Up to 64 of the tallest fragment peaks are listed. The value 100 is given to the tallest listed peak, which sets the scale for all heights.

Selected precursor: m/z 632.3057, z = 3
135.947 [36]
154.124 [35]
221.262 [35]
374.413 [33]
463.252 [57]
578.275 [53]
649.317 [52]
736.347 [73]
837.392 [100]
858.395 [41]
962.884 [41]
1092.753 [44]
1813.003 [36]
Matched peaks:
| m/z | ion |
|---|---|
| 837.39 | y9 |
| 736.35 | y8 |
| 463.25 | y5 |
| 578.28 | y6 |
| 649.32 | y7 |
| 858.40 | b7 |
Interpretation: EHLTETFTVTSADGTTGK
Confidence in the match: highly likely
Chemical formula: C80H127N21O32
Calculated monoisotopic mass: 1893.8956 Da
Precursor error: -0.2 ppm
Intensity explained: 59%
From protein: VCBS domain-containing protein (O9570_22700, A0A9X3R7F6)
Residues: 312-329
Precursor neutral mass: 1893.895 Da

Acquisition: Organisms in this study: Pseudomonas aeruginosa and Achromobacter xylosoxidans. Cleaved with trypsin. Instrument used: Q Exactive HF.